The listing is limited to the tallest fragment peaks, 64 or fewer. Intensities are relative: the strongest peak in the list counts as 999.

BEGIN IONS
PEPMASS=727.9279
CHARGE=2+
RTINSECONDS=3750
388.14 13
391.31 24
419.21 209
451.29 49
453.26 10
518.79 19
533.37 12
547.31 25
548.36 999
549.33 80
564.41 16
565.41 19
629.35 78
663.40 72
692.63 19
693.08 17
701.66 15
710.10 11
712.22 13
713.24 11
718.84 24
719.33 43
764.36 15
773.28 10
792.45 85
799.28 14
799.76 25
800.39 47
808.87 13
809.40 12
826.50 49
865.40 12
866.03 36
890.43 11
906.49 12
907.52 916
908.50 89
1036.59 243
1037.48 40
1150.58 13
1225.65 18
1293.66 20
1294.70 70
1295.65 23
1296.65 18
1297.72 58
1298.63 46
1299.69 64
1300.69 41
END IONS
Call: (tmtpro)-NPLYDPK(tmtpro)
Probability: 99%
Could also be: -
PTMs: a TMTpro tag on the N-terminus and a TMTpro tag on K7
Formula: C55[13C]14H109N11[15N]4O18
Calculated mass: 1453.8426 Da
Precursor error: -0.9 ppm
Matched intensity: 78%
Source protein: N-Acetyl-D-glucosamine ABC transport system, sugar-binding protein (KY5_5558c, A0A291QGC8)
Protein positions: 227-233
Precursor neutral mass: 1453.841 Da
Residues the ladder does not order: P2-L3
Assigned peaks: 391.31 a1 | 419.21 b1 | 451.29 y1 | 548.36 y2 | 549.33 y2 iso1 | 629.35 b3 | 663.40 y3 | 718.84 parent-H2O++ | 792.45 b4 | 826.50 y4 | 907.52 b5 | 908.50 b5 iso1 | 1036.59 y6 | 1037.48 y6 iso1

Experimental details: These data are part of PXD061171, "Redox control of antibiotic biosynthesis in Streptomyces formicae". Species sampled: Streptomyces formicae. The protease used was trypsin. The fragmentation method was CID, and the measurements were made on Orbitrap Eclipse. Fragment tolerance: 0.5 m/z.